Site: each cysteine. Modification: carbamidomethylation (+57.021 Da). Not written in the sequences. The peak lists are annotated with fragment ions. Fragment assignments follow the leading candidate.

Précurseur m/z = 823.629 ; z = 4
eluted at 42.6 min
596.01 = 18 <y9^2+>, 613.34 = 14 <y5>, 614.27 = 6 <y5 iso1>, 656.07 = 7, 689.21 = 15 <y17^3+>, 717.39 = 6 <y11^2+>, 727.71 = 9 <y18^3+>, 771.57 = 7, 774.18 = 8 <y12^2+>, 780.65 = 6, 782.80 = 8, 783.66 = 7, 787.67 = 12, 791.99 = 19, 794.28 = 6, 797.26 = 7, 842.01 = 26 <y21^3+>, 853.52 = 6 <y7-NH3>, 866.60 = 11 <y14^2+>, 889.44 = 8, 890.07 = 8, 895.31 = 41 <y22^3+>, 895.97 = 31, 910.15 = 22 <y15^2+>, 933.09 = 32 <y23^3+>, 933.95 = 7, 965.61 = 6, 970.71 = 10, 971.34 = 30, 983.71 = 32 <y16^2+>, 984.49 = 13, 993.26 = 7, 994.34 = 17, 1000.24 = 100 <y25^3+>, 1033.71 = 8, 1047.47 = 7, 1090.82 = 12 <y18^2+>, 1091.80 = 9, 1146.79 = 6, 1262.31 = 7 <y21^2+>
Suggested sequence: M(ox)M(ox)SNLCSQQDVFSGKIKDCCEKPIVER [0.99]
Formula: C134H223N39O47S5
Theoretical neutral mass: 3290.4862 Da
Intensity explained: 60%
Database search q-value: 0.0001
Order not fixed by the main ion series: S3-N4, S7-Q9, G14-K15, K17-D18, C19-K22, P23-R27

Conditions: Sample species: Gallus gallus. Experimental condition: material: spermatozoa. Proteins were digested with trypsin. The mass spectrometer was LTQ Orbitrap Velos. Expect fragment mass errors of up to 0.5 m/z.